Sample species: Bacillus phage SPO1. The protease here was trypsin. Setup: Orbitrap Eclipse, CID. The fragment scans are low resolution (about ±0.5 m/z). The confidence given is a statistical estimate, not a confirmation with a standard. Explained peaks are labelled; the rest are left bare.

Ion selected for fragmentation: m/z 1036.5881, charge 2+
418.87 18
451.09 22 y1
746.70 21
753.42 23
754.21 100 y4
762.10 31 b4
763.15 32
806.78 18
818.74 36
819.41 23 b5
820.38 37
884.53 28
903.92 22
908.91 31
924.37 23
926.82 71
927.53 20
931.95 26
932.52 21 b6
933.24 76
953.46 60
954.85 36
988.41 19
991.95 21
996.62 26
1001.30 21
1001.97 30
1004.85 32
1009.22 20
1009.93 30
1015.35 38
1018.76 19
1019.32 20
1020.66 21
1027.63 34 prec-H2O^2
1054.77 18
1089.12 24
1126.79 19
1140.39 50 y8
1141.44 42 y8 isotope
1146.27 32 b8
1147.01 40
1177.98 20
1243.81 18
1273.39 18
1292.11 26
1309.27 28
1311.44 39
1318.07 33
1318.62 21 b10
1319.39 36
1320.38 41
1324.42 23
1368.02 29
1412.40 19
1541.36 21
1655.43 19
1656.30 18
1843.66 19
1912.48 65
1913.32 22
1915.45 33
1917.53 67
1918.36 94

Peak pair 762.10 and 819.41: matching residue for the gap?
Gap of 57.31 observed, consistent with residue mass 57.02 for glycine (G).

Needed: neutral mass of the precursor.
Using (m/z − 1.00728) × 2, the mass is 2071.162 Da.

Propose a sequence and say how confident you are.
[TMTpro]-LNETGILTGDTTTK[TMTpro]
Probability: 99%

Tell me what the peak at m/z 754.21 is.
The signal at m/z 754.21 is annotated y4: the last 4 residues (TTTK), charge 1+.